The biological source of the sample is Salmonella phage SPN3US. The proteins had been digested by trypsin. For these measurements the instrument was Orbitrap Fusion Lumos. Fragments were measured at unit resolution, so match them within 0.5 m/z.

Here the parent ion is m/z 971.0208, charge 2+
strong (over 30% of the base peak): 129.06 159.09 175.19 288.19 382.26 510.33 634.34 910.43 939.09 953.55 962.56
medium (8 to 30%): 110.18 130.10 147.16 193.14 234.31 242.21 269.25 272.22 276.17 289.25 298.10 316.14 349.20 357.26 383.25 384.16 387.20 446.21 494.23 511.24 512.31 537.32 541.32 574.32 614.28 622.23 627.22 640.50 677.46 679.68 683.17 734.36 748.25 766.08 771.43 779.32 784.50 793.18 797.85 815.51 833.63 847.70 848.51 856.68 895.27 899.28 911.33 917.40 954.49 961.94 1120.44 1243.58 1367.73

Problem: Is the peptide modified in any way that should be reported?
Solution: Yes. Modification(s): oxidation on M4 and oxidation to kynurenine on W14.

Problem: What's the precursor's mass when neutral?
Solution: Neutral mass: 1940.027 Da; formula: (m/z − 1.00728) × 2.

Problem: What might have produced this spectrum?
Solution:
#1 KLGM[Oxidation]KPGEAIEHPW[Trp->Kynurenin]VTK | highly likely, 85%

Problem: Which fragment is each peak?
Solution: 110.18 -> imm H, 129.06 -> y1-H2O+, 147.16 -> y1+, 242.21 -> b2+, 446.21 -> b4+, 537.32 -> y4+, 574.32 -> b5+, 634.34 -> y5+, 771.43 -> y6+, 910.43 -> b9-H2O+, 911.33 -> b9-H2O+ 13C, 961.94 -> parent-H2O++, 1367.73 -> y12+

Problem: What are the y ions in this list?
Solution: y1, y4, y5, y6 and y12.

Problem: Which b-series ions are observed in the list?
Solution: b2, b4 and b5.

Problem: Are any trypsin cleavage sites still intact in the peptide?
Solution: The enzyme failed to cut after K1, giving a count of 1.

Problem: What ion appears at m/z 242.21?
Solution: That peak, m/z 242.21, is b2+: the first 2 residues (KL), charge 1+.